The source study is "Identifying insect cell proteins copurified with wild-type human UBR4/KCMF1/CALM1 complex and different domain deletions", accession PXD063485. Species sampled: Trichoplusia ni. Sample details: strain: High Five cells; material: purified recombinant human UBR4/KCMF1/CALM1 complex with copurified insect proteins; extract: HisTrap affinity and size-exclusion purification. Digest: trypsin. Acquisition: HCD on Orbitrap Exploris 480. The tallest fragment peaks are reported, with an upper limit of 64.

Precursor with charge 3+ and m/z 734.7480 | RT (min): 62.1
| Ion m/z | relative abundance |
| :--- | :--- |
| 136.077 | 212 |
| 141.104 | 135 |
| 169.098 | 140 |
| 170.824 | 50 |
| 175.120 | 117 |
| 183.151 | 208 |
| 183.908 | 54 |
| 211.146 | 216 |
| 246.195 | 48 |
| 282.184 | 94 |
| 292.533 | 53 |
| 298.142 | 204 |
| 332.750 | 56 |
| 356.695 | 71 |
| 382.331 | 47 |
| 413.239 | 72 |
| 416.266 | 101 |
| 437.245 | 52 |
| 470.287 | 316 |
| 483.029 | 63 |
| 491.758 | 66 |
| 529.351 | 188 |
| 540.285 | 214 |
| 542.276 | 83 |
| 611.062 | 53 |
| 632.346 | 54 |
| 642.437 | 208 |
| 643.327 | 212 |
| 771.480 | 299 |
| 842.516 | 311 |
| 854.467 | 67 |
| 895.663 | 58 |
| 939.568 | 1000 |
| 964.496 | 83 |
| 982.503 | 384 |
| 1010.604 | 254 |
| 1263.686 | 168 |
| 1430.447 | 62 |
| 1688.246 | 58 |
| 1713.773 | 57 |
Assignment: YGLAHTPLEPLAPAELLLQR (almost certain, 99%)
Modifications: none
Elemental formula: C102H164N26O28
Calculated monoisotopic mass: 2201.2208 Da
Precursor mass error: +0.6 ppm
Explained intensity: 86%
Backbone bonds with an ion: 12 of 19
Source protein: Uncharacterized protein LOC113493393 (LOC113493393, A0A7E5VFT7)
Species: Trichoplusia ni
Precursor neutral mass: 2201.222 Da
Order not shown by the fragments: Y1-H5, P7-E9, L18-Q19
Annotation:
175.120  y1
416.266  y3
529.351  y4
642.437  y5
771.480  y6
842.516  y7
939.568  y8
470.287  y8²⁺
1010.604  y9
542.276  b5
643.327  b6
982.503  b9
491.758  b9²⁺
540.285  b10²⁺
1263.686  b12
632.346  b12²⁺
964.496  b9-H2O
141.104  internal-AP-CO
169.098  internal-AP
183.151  internal-PL-CO
211.146  internal-PL
282.184  internal-PLA
298.142  internal-PAE
437.245  internal-PLEP
136.077  imm Y